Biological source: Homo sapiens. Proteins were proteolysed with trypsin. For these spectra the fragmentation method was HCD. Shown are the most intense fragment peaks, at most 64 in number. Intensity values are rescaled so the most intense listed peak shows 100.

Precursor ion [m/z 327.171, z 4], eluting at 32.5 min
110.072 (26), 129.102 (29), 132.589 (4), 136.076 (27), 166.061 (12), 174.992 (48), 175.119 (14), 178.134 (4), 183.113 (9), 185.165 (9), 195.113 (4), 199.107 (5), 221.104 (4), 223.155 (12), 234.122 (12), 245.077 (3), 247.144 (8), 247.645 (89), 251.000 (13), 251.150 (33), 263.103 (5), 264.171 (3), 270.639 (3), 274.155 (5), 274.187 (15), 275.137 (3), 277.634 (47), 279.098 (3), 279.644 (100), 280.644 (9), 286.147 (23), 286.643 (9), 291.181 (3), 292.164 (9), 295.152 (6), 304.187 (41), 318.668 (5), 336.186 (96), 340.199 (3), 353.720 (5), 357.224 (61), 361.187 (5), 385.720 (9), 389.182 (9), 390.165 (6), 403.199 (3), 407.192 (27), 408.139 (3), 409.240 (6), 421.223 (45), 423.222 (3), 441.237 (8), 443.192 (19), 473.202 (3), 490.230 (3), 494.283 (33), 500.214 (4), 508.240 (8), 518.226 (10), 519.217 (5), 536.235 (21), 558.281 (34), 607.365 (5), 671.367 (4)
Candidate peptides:
1) KYDEVLHM[Oxidation]VR (0.99)
PTMs: oxidation on M8; Calculated monoisotopic mass: 1304.6547 Da; Protein: Coatomer subunit alpha (COPA, P53621); Residues: 607-616; Neutral mass: 1304.655 Da; Order taken from the database: K1-Y2
Assignments:
m/z 110.072: immonium H
m/z 136.076: immonium Y
m/z 175.119: y1
m/z 223.155: internal LH-CO
m/z 245.077: internal DE
m/z 247.645: y4-CH4SO²⁺
m/z 251.150: internal LH
m/z 264.171: a2
m/z 274.155: b2-H2O
m/z 274.187: y2
m/z 275.137: b2-NH3
m/z 279.098: internal YD
m/z 279.644: y4²⁺
m/z 292.164: b2
m/z 304.187: y5-CH4SO²⁺
m/z 336.186: y5²⁺
m/z 353.720: y6-CH4SO²⁺
m/z 357.224: y3-CH4SO
m/z 385.720: y6²⁺
m/z 389.182: b3-H2O
m/z 390.165: b3-NH3
m/z 407.192: b3
m/z 408.139: internal YDE
m/z 421.223: y3
m/z 441.237: y7-H2O²⁺
m/z 494.283: y4-CH4SO
m/z 508.240: a4
m/z 518.226: b4-H2O
m/z 536.235: b4
m/z 558.281: y4
m/z 607.365: y5-CH4SO
m/z 671.367: y5